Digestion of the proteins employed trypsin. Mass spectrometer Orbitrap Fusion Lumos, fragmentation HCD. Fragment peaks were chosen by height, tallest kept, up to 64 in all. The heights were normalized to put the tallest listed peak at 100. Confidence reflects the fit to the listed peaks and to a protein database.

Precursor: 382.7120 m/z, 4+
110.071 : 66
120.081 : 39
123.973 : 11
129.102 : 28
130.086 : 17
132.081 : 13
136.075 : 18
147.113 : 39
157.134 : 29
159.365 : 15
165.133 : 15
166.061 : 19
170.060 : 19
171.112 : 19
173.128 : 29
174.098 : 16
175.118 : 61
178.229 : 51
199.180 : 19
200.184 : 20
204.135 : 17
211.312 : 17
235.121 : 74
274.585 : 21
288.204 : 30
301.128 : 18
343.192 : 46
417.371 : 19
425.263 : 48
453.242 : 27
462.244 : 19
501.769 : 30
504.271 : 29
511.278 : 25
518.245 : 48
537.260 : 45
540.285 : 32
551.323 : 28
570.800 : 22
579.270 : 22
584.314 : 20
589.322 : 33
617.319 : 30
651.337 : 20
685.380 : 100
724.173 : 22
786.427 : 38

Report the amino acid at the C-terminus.
Arginine (R).

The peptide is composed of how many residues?
13 residues in total.

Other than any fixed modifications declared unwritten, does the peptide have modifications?
The answer is no.

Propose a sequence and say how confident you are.
  LGSLHPHTPYHLR - confident, 99%

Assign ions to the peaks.
175.118: y1; 288.204: y2; 425.263: y3; 685.380: y5; 343.192: y5(2+); 786.427: y6; 462.244: y7(2+); 453.242: y11(3+); 171.112: b2; 501.769: y8-H2O(2+); 110.071: immonium H; 136.075: immonium Y

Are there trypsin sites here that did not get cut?
No missed cleavages.

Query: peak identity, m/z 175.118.
That peak, m/z 175.118, is y1: the last residue (R), charge 1+.

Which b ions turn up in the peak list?
b2.

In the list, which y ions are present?
y1, y2, y3, y5, y6, y7 and y11.